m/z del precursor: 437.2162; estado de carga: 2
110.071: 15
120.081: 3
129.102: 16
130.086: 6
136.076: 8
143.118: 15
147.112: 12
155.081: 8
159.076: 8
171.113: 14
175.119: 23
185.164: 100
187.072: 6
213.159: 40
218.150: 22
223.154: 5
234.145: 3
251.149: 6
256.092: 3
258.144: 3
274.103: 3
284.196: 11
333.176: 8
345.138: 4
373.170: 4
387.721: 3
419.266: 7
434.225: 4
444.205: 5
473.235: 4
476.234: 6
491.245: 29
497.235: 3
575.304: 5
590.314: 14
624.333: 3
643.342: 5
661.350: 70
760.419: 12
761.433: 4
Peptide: unidentified

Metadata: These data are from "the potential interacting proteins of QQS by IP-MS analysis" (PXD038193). The sample under study is from Arabidopsis thaliana. Proteins were proteolysed with trypsin. Mass spectrometer LTQ, fragmentation HCD.